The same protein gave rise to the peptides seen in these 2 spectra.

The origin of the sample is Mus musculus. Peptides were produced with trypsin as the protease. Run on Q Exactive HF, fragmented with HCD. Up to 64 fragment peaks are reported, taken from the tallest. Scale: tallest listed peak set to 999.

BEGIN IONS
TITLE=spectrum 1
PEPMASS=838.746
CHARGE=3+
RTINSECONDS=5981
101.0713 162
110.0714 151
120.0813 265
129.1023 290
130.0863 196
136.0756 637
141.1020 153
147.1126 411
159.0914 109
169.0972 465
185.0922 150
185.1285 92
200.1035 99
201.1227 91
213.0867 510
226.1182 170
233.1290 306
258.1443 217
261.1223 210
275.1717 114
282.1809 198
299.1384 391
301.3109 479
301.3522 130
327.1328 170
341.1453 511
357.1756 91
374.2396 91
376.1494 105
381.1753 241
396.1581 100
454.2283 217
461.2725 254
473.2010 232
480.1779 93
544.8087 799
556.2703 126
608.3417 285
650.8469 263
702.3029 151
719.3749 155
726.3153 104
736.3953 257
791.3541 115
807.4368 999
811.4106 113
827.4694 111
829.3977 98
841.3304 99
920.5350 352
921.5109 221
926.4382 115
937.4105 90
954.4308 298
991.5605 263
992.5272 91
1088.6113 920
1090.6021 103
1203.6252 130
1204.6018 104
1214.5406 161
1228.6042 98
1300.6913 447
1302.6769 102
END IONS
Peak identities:
- y1 +K, 147.1126
- y2 +Q, 275.1717
- y3 +V, 374.2396
- y4 +S, 461.2725
- y5 +F, 608.3417
- y6 +Q, 736.3953
- y7 +A, 807.4368
- y8 +I, 920.5350
- y9 +A, 991.5605
- y10 +P, 1088.6113
- y10^2+, 544.8087
- y11 +D, 1203.6252
- y12 +P, 1300.6913
- y12^2+, 650.8469
- b2 +YY, 327.1328
- b6, 726.3153
- b7 +D, 841.3304
- b8 +L, 954.4308
- b10 +PY, 1214.5406
- y1-H2O, 129.1023
- y1-NH3, 130.0863
- y2-NH3, 258.1443
- y6-NH3, 719.3749
- b3-H2O, 396.1581
- a2, 299.1384
- int. PA-CO, 141.1020
- int. PA, 169.0972
- int. SP, 185.0922
- int. AI, 185.1285
- int. AQ, 200.1035
- int. PD, 213.0867
- int. PQ, 226.1182
- int. PY-CO, 233.1290
- int. PY, 261.1223
- int. PAI, 282.1809
- int. PQD, 341.1453
- int. QDL, 357.1756
- int. YPD, 376.1494
- int. PDPA, 381.1753
- int. PQDL, 454.2283
- int. PYPD, 473.2010
- Imm-Q, 101.0713
- Imm-F, 120.0813
- Imm-Y, 136.0756
Leading candidate: YYSSPQDLPYPDPAIAQFSVQK
Est. probability: 0.99
Close rivals: none in contention

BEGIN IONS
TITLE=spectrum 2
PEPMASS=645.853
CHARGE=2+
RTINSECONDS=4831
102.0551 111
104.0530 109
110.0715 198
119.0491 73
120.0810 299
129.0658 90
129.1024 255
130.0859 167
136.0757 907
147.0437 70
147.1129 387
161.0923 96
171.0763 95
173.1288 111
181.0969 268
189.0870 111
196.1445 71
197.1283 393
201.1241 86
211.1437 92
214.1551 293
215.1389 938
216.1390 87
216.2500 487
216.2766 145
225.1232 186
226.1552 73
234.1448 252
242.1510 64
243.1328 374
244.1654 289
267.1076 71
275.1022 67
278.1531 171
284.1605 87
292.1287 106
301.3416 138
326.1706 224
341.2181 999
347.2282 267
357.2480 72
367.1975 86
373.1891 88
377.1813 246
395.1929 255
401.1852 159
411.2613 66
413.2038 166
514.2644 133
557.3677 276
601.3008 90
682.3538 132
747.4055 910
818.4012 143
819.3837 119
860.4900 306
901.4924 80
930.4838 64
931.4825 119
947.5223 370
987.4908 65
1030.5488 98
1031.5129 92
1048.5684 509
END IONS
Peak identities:
- y1 +K, 147.1129
- y2 +S, 234.1448
- y3 +I, 347.2282
- y5 +PI, 557.3677
- y7 +CS, 747.4055
- y8 +I, 860.4900
- y9 +S, 947.5223
- y10 +T, 1048.5684
- b2 +EL, 243.1328
- y1-H2O, 129.1024
- y1-NH3, 130.0859
- b2-H2O, 225.1232
- b3-H2O, 326.1706
- b4-H2O, 413.2038
- a1, 102.0551
- a2, 215.1389
- int. TS-CO, 161.0923
- int. TS-H2O, 171.0763
- int. SI-CO, 173.1288
- int. TS, 189.0870
- int. SI, 201.1241
- int. PI, 211.1437
- int. ICSP, 401.1852
- int. SPII, 411.2613
Leading candidate: ELTSICSPIISK
Est. probability: 0.99
Close rivals: none in contention

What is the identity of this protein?
Heat shock 70 kDa protein 4 (Hspa4, Q61316).

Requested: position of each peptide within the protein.
YYSSPQDLPYPDPAIAQFSVQK (445-466), ELTSICSPIISK (775-786).

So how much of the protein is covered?
The protein has 841 residues and they cover 34 of them (4%).